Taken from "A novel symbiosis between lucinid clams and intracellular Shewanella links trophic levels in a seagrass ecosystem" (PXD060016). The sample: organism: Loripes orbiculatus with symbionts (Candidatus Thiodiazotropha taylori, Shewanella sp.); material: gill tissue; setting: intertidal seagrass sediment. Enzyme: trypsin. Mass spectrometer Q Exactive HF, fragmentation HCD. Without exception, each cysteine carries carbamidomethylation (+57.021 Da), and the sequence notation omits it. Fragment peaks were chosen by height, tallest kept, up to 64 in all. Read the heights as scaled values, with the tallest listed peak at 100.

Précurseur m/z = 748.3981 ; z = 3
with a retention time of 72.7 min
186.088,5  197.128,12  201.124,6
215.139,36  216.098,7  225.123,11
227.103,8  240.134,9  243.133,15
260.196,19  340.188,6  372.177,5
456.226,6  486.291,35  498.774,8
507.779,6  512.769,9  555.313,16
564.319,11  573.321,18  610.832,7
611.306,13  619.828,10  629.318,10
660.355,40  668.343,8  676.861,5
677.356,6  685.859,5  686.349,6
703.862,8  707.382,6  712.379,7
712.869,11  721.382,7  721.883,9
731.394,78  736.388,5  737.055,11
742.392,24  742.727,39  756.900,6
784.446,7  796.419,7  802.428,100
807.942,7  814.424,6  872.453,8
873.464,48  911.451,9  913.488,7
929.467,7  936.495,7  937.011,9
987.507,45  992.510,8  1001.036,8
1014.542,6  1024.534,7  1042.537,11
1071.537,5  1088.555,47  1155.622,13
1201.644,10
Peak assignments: 260.196 [y(2) +LK] | 486.291 [y(4) +PE] | 573.321 [y(5) +S] | 660.355 [y(6) +S] | 731.394 [y(7) +A] | 802.428 [y(8) +A] | 873.464 [y(9) +A] | 987.507 [y(10) +N] | 1088.555 [y(11) +T] | 1201.644 [y(12) +L] | 807.942 [y(16) 2+] | 872.453 [y(17) 2+ +E] | 936.495 [y(18) 2+ +K] | 1001.036 [y(19) 2+ +E] | 243.133 [b(2) +EL] | 372.177 [b(3) +E] | 629.318 [b(5) +KE] | 814.424 [b(7) +GK] | 929.467 [b(8) +D] | 1042.537 [b(9) +I] | 1155.622 [b(10) +L] | 685.859 [b(12) 2+ +TN] | 721.382 [b(13) 2+ +A] | 756.900 [b(14) 2+ +A] | 992.510 [b(19) 2+] | 555.313 [y(5)-H2O] | 1071.537 [y(11)-NH3] | 225.123 [b(2)-H2O] | 611.306 [b(5)-H2O] | 796.419 [b(7)-H2O] | 911.451 [b(8)-H2O] | 456.226 [b(8)-H2O 2+] | 1024.534 [b(9)-H2O] | 512.769 [b(9)-H2O 2+] | 619.828 [b(11)-H2O 2+] | 676.861 [b(12)-H2O 2+] | 677.356 [b(12)-NH3 2+] | 712.379 [b(13)-H2O 2+] | 712.869 [b(13)-NH3 2+] | 215.139 [a(2)] | 1014.542 [a(9)] | 742.392 [prec-H2O 3+] | 742.727 [prec-NH3 3+] | 186.088 [internal NA] | 216.098 [internal TN] | 227.103 [internal PE] | 340.188 [internal PEL] | 721.883 [b(13) 2+ isotope]
Proposed sequence: ELEKEGKDILTNAAASSPELK
Reliability: secure, 99%
Mods: none; Elemental formula: C96H163N25O36; Calculated monoisotopic mass: 2242.1693 Da; Error: +1.4 ppm; Matched intensity: 87%; Bonds covered: 16 of 20